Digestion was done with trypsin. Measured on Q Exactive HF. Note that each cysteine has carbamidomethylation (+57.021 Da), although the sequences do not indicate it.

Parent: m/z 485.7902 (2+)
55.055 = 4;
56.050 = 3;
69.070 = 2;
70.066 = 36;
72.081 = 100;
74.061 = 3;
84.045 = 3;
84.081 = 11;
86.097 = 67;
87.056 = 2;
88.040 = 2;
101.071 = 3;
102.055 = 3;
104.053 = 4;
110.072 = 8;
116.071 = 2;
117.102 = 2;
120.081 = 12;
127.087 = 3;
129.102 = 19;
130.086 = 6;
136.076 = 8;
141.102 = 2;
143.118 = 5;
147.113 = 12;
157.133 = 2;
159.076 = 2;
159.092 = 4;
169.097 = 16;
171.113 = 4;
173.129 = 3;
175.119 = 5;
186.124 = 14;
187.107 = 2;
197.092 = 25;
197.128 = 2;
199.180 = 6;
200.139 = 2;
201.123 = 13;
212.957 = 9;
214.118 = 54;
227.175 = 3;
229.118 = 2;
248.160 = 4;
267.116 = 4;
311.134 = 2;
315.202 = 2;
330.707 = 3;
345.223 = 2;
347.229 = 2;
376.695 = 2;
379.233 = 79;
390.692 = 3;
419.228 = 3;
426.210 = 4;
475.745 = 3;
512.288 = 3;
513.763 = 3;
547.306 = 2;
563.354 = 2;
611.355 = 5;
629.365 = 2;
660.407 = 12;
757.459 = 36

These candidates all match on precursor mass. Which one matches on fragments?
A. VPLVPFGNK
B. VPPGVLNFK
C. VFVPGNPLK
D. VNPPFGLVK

VNPPFGLVK, candidate D.

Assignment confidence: confident
Labelled peaks: 70.066: Imm-P; 72.081: Imm-V; 84.081: Imm-K-NH3; 86.097: Imm-L/I; 87.056: Imm-N; 120.081: Imm-F; 129.102: y1-H2O; 130.086: y1-NH3; 143.118: int(GL-CO); 147.113: y1; 171.113: int(GL); 186.124: a2; 197.092: b2-NH3; 214.118: b2; 330.707: y6^2; 379.233: y7^2; 512.288: int(PPFGL); 563.354: y5; 611.355: int(PPFGLV); 660.407: y6; 757.459: y7